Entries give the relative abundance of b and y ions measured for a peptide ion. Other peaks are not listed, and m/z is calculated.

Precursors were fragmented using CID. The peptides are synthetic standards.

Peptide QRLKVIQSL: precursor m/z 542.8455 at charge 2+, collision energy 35
219.134; 130 y2
285.167; 140 b2
313.211; 30 b5 2+
347.193; 300 y3
369.753; 120 b6 2+
398.251; 130 b3
433.782; 330 b7 2+
460.277; 410 y4
477.298; 519 b8 2+
478.816; 40 y8 2+
526.346; 370 b4
559.345; 40 y5
625.414; 549 b5
687.440; 40 y6
738.498; 999 b6
800.524; 120 y7
866.557; 220 b7

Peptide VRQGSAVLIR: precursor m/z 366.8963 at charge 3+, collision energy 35
175.119; 70 y1
201.147; 170 y3 2+
221.132; 10 b4 2+
250.681; 380 y4 2+
256.177; 90 b2
264.648; 80 b5 2+
286.200; 150 y5 2+
288.203; 460 y2
300.167; 160 b6 2+
329.716; 20 y6 2+
349.701; 470 b7 2+
358.227; 60 y7 2+
384.235; 20 b3
401.287; 999 y3
406.243; 240 b8 2+
422.256; 30 y8 2+
441.257; 30 b4
462.785; 50 b9 2+
500.355; 310 y4
528.289; 80 b5
571.393; 80 y5
599.326; 320 b6
698.394; 80 b7

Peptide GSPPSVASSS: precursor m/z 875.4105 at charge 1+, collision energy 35
525.267; 40 b6
596.304; 60 b7
634.304; 30 y7
683.336; 40 b8
731.357; 999 y8
770.368; 60 b9

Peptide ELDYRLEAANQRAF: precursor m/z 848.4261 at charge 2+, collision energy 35
588.318; 20 y10 2+
635.326; 10 y5
669.849; 999 y11 2+
677.325; 20 b5
706.363; 20 y6
727.363; 40 y12 2+
730.368; 60 b12 2+
765.887; 40 b13 2+
777.400; 90 y7
783.905; 60 y13 2+
906.443; 20 y8
919.452; 40 b7
1019.527; 30 y9
1061.526; 10 b9
1175.628; 10 y10

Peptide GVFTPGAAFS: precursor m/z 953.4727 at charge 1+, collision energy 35
549.267; 999 y6
559.287; 10 b6
630.325; 130 b7
650.314; 240 y7
701.362; 330 b8
797.383; 80 y8
848.430; 519 b9

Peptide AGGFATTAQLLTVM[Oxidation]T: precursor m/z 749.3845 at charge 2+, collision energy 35
267.101; 320 y2
333.156; 20 b4
366.169; 90 y3
404.193; 40 b5
467.217; 420 y4
505.241; 60 b6
580.301; 200 y5
606.288; 60 b7
677.325; 110 b8
693.385; 210 y6
805.384; 160 b9
821.444; 190 y7
892.481; 90 y8
918.468; 250 b10
993.529; 100 y9
1031.552; 999 b11
1094.576; 80 y10
1132.600; 200 b12
1165.613; 30 y11
1231.668; 559 b13

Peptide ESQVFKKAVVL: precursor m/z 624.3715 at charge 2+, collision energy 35
217.082; 50 b2
231.170; 250 y2
265.189; 20 y5 2+
329.237; 20 y6 2+
330.239; 40 y3
345.140; 200 b3
360.190; 100 b6 2+
401.276; 60 y4
402.771; 30 y7 2+
424.237; 40 b7 2+
444.209; 220 b4
452.305; 80 y8 2+
459.756; 60 b8 2+
509.290; 330 b9 2+
516.334; 290 y9 2+
529.371; 420 y5
558.824; 999 b10 2+
559.850; 789 y10 2+
591.277; 120 b5
657.466; 350 y6
719.372; 180 b6
804.534; 829 y7
847.467; 160 b7
903.603; 260 y8
918.504; 140 b8
1017.573; 639 b9
1031.661; 30 y9
1116.641; 30 b10

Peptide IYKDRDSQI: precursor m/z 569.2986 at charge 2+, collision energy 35
277.155; 140 b2
338.692; 20 b5 2+
347.193; 70 y3
396.206; 20 b6 2+
405.250; 50 b3
431.225; 629 y7 2+
439.722; 10 b7 2+
462.219; 20 y4
503.751; 999 b8 2+
512.757; 779 y8 2+
520.277; 210 b4
618.321; 210 y5
676.378; 50 b5
733.348; 390 y6
791.405; 380 b6
861.442; 529 y7
878.437; 80 b7
1006.495; 130 b8
1024.506; 40 y8

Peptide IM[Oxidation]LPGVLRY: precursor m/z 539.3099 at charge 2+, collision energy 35
261.127; 400 b2
338.182; 50 y2
352.708; 20 y6 2+
374.211; 360 b3
409.250; 40 y7 2+
448.773; 170 b8 2+
451.266; 80 y3
482.768; 40 y8 2+
607.356; 40 y5
627.353; 60 b6
704.409; 999 y6
740.438; 30 b7
817.493; 480 y7
896.539; 10 b8
964.528; 20 y8

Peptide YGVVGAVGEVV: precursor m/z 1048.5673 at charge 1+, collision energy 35
320.160; 10 b3
403.219; 20 y4
502.287; 50 y5
547.287; 50 b6
573.324; 20 y6
630.346; 60 y7
646.356; 150 b7
703.377; 50 b8
729.414; 40 y8
828.483; 10 y9
832.420; 330 b9
931.488; 999 b10

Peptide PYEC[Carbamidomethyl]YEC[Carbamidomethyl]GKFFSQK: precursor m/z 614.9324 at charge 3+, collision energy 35
261.123; 80 b2
362.203; 40 y3
390.166; 60 b3
509.272; 40 y4
550.197; 40 b4
565.769; 20 y9 2+
647.300; 80 y10 2+
656.340; 100 y5
667.763; 30 b10 2+
713.260; 30 b5
727.316; 360 y11 2+
741.297; 20 b11 2+
784.435; 80 y6
784.813; 20 b12 2+
791.837; 999 y12 2+
841.457; 50 y7
842.303; 80 b6
848.842; 30 b13 2+
873.369; 679 y13 2+
1001.487; 50 y8
1002.333; 40 b7
1059.355; 10 b8
1130.530; 20 y9

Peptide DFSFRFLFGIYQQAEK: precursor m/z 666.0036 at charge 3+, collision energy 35
263.103; 56 b2
276.155; 67 y2
327.156; 11 b5 2+
347.193; 79 y3
350.135; 22 b3
383.690; 258 y6 2+
400.690; 22 b6 2+
440.232; 79 y7 2+
457.232; 157 b7 2+
468.743; 180 y8 2+
475.251; 157 y4
497.203; 34 b4
530.766; 988 b8 2+
542.277; 314 y9 2+
559.277; 225 b9 2+
603.310; 528 y5
615.819; 999 b10 2+
653.304; 45 b5
697.351; 281 b11 2+
750.404; 112 y12 2+
761.380; 157 b12 2+
766.373; 909 y6
800.373; 56 b6
823.938; 90 y13 2+
825.409; 180 b13 2+
860.928; 292 b14 2+
867.454; 775 y14 2+
879.457; 112 y7
913.457; 157 b7
925.449; 370 b15 2+
936.479; 236 y8
940.988; 11 y15 2+
1060.525; 135 b8
1083.547; 112 y9
1117.547; 146 b9
1230.631; 146 b10